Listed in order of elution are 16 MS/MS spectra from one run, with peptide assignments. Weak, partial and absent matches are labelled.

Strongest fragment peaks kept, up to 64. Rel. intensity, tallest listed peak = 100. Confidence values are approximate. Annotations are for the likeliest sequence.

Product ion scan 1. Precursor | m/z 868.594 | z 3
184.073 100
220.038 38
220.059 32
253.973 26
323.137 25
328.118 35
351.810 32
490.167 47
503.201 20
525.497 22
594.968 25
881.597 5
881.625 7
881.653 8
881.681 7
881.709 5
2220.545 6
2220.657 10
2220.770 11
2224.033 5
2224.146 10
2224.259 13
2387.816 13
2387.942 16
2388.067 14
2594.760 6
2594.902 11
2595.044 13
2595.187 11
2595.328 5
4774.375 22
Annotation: no assignments
Rank 1: no confident match

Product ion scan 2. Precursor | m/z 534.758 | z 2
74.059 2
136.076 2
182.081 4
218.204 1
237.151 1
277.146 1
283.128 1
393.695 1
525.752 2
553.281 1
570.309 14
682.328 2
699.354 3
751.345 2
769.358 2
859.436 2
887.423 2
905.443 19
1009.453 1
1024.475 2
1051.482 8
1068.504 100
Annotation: 74.059: immonium T | 136.076: immonium Y | 182.081: y1 | 277.146: b5-NH3++ | 283.128: y2 | 393.695: b7++ | 525.752: p-H2O++ | 553.281: b5-NH3 | 570.309: b5 | 682.328: b6-NH3 | 699.354: b6 | 769.358: b7-NH3 | 859.436: a8 | 887.423: b8 | 1068.504: p
Rank 1: RARADESTY
Assignment confidence: high
Mods: none
Share of listed intensity explained: 80%
Bonds covered: 4 of 8
Species: Homo sapiens
Order taken from the database: R1-D5

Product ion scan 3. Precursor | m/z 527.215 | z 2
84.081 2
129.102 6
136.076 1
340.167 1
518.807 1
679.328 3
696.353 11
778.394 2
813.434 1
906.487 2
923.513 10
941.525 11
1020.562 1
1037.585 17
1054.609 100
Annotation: no assignments
Rank 1: none found

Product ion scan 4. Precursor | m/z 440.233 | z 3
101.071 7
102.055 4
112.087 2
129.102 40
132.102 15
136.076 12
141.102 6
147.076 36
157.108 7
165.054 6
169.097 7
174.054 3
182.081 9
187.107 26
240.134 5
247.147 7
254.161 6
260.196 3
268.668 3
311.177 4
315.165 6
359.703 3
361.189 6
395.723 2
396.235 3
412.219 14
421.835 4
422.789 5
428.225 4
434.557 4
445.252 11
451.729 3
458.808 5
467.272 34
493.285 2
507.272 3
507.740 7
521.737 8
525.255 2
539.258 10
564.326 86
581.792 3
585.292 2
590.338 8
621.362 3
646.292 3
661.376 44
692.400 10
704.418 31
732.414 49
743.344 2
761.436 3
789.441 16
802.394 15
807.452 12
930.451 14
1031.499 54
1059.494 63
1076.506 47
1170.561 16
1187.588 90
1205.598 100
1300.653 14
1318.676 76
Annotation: no assignments
Rank 1: no reliable match

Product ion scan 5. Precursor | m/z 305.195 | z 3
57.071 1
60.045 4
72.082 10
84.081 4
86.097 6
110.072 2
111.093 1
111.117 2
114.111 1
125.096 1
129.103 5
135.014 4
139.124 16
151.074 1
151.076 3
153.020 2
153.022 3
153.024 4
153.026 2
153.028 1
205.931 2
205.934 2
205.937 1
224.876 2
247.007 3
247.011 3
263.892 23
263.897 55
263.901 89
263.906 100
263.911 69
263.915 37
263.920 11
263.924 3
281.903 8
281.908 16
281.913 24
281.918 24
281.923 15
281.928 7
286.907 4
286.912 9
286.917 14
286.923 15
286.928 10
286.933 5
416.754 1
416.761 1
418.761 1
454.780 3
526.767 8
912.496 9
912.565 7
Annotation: no assignments
Rank 1: no peptide assigned

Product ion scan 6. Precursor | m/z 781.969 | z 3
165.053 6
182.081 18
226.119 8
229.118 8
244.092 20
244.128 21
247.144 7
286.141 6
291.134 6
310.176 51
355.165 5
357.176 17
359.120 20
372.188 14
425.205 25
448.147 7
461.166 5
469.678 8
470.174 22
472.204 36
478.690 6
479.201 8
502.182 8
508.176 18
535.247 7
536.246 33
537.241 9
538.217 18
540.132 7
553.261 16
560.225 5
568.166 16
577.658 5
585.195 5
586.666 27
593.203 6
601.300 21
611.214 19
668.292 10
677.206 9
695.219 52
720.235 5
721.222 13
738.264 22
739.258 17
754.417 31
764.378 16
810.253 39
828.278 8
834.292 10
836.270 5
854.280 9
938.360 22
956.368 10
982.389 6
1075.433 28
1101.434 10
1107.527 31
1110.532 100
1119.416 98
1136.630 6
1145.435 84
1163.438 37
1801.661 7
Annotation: no assignments
Rank 1: unidentified

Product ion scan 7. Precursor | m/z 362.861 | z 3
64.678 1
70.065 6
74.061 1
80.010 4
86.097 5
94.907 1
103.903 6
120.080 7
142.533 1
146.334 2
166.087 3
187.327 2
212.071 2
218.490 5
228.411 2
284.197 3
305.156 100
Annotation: no assignments
Rank 1: no reliable match

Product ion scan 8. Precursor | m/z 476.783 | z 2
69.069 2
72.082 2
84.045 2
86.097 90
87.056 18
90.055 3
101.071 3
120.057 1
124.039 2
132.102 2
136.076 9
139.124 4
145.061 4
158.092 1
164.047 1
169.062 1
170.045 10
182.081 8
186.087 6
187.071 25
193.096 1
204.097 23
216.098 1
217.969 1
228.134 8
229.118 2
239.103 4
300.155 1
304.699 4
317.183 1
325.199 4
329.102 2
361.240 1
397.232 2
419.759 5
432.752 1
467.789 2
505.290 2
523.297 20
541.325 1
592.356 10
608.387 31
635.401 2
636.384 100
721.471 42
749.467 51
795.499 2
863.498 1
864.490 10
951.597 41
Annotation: 86.097: immonium L/I | 87.056: immonium N | 90.055: y1 | 186.087: y2-H2O | 187.071: y2-NH3 | 204.097: y2 | 228.134: int. IN | 300.155: y3-NH3 | 317.183: y3 | 325.199: b3 | 432.752: y8-NH3++ | 505.290: b5-H2O | 523.297: b5 | 608.387: a6 | 636.384: b6 | 721.471: a7 | 749.467: b7 | 863.498: b8 | 864.490: y8-NH3
Rank 1: APRPTIINA
Assignment confidence: high
Mods: none
Share of listed intensity explained: 77%
Bonds covered: 5 of 8
Species: Homo sapiens
Order taken from the database: A1-R3, P4-T5

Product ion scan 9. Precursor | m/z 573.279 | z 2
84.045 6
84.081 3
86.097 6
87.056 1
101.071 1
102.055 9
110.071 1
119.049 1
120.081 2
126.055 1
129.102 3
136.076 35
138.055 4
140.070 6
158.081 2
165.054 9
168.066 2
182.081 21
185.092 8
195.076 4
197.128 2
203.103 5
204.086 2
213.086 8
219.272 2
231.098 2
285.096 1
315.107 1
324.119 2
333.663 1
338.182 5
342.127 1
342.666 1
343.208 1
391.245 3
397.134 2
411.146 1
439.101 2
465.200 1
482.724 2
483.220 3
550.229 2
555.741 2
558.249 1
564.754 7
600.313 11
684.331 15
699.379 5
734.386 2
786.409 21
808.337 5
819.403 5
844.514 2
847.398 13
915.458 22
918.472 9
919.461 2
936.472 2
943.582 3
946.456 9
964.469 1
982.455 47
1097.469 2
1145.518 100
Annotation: 84.045: immonium E-H2O | 102.055: a1 | 136.076: immonium Y | 182.081: y1 | 203.103: a2 | 213.086: b2-H2O | 231.098: b2 | 342.127: b3-H2O | 342.666: b6-H2O++ | 343.208: int. SVR | 564.754: p-NH3++ | 600.313: y4 | 684.331: b6-H2O | 699.379: y5 | 786.409: y6 | 847.398: b7-H2O | 915.458: y7 | 936.472: a8 | 946.456: b8-H2O | 964.469: b8
Rank 1: ETESVRYVY
Assignment confidence: very high
Mods: none
Share of listed intensity explained: 42%
Bonds covered: 5 of 8
Species: Homo sapiens
Order taken from the database: E1-T2, R6-V8

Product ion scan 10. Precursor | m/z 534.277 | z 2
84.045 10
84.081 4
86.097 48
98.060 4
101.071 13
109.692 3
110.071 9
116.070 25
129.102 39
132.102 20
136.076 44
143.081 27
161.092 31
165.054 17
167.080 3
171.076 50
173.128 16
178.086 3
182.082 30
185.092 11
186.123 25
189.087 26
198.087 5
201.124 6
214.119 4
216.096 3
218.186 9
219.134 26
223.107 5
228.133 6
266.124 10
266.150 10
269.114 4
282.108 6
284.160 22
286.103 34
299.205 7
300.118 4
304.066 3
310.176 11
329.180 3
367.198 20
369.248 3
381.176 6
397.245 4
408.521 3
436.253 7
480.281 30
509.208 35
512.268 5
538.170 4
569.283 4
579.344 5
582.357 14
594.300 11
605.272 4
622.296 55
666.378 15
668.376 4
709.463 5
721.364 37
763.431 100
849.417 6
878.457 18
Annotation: 84.045: immonium E-H2O | 86.097: immonium L/I | 101.071: immonium Q | 110.071: immonium H | 132.102: y1 | 201.124: y2-H2O | 219.134: y2 | 266.124: b2 | 329.180: y3-H2O | 509.208: b4 | 594.300: a5 | 605.272: b5-NH3 | 622.296: b5 | 721.364: b6 | 849.417: b7
Rank 1: HQNEIVQSL
Assignment confidence: high
Mods: none
Share of listed intensity explained: 29%
Bonds covered: 6 of 8
Species: Homo sapiens
Order taken from the database: H1-Q2, N3-E4
Likely interfering peptide: STDPSVLGKY, charge 2, m/z 533.78; its peaks: 182.082: y1 | 189.087: b2 | 310.176: y2 | 367.198: y3 | 480.281: y4 | 666.378: y6 | 763.431: y7 | 878.457: y8

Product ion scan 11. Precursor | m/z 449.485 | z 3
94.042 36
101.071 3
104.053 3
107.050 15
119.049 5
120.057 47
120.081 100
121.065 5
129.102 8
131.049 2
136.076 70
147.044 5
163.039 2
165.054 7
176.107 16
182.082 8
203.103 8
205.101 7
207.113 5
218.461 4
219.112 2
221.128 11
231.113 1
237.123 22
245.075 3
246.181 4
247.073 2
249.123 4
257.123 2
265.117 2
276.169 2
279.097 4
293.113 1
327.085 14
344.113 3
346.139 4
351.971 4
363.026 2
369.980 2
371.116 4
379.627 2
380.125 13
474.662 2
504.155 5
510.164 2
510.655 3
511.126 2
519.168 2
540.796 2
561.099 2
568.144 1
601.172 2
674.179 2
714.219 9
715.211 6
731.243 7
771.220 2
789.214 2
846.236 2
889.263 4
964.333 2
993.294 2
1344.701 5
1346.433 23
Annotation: no assignments
Rank 1: none found

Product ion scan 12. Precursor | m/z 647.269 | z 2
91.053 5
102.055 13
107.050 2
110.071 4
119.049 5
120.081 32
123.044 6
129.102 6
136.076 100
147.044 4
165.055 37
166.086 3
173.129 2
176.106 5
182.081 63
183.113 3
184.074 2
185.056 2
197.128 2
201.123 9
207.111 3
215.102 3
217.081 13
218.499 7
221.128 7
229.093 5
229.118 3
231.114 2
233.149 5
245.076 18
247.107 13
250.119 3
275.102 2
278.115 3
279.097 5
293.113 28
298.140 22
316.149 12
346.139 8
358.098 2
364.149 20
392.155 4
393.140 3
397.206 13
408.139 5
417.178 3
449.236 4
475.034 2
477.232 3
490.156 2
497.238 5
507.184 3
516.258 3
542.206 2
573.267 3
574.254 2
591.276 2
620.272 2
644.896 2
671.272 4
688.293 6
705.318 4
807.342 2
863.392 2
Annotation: no assignments
Rank 1: unknown

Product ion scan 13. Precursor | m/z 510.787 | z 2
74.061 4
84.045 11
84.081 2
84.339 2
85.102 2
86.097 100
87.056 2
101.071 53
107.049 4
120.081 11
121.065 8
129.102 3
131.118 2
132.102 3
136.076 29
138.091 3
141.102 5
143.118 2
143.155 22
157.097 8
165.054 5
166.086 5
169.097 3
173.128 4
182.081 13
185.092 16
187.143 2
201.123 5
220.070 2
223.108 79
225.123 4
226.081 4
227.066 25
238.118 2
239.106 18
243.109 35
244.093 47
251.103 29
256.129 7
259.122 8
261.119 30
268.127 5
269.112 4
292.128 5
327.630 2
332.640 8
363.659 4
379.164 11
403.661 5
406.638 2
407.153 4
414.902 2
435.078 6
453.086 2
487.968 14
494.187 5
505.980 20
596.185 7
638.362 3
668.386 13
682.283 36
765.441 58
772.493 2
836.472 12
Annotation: no assignments
Rank 1: no peptide assigned

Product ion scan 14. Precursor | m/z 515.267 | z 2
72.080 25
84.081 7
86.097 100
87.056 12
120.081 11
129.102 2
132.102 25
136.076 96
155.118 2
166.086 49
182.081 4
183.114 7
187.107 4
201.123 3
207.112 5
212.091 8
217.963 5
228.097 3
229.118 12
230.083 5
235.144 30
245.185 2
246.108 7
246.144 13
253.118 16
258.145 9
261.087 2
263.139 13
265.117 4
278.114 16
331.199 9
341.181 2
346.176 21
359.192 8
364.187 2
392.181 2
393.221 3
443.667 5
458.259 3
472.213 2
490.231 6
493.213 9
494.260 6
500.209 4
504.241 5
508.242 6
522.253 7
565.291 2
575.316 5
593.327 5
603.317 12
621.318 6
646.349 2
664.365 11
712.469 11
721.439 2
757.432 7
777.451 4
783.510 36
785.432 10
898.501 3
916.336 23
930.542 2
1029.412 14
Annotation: 72.080: immonium V | 86.097: immonium L/I | 87.056: immonium N | 132.102: y1 | 136.076: immonium Y | 228.097: int. TSG-H2O | 229.118: y2-NH3 | 235.144: a2 | 246.108: int. TSG | 246.144: y2 | 258.145: int. SGI | 263.139: b2 | 265.117: int. YT | 278.114: int. YN | 346.176: b3-H2O | 359.192: int. TSGI | 364.187: b3 | 392.181: y3-NH3 | 490.231: b5-H2O | 508.242: b5 | 593.327: a6 | 603.317: b6-H2O | 621.318: b6
Rank 1: VYTSGIYNI
Assignment confidence: high
Mods: none
Share of listed intensity explained: 57%
Bonds covered: 6 of 8
Species: Homo sapiens
Order taken from the database: V1-Y2, S4-G5

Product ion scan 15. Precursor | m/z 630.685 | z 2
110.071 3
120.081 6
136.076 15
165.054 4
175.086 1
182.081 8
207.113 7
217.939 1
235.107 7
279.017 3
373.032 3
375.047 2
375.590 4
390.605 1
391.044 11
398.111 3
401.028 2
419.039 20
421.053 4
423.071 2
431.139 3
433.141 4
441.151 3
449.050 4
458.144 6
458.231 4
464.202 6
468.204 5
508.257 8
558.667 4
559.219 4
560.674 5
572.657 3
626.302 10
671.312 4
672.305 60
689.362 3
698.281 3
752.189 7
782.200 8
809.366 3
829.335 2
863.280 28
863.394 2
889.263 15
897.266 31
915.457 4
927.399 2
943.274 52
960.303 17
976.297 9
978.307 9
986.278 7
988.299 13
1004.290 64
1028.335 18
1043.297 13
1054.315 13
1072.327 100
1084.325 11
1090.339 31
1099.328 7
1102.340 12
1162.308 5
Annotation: no assignments
Rank 1: unknown

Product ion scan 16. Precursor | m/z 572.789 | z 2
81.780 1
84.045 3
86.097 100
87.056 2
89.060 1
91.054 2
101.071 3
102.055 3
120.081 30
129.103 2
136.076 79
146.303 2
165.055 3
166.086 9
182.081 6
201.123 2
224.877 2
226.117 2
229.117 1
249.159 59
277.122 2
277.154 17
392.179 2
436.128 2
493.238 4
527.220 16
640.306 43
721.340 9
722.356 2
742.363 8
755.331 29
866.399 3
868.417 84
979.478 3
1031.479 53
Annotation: 86.097: immonium L/I | 87.056: immonium N | 120.081: immonium F | 136.076: immonium Y | 166.086: y1 | 249.159: a2 | 277.154: b2 | 392.179: b3 | 493.238: b4 | 640.306: b5 | 868.417: y7 | 979.478: b8 | 1031.479: y8
Rank 1: LYDTFPKNF
Assignment confidence: high
Mods: none
Share of listed intensity explained: 82%
Bonds covered: 6 of 8
Species: Homo sapiens
Order taken from the database: P6-N8

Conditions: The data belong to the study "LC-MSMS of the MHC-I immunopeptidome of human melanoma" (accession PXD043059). The sample was obtained from Homo sapiens. The analysis was done without digesting the sample with a protease. MS/MS acquired on orbitrap.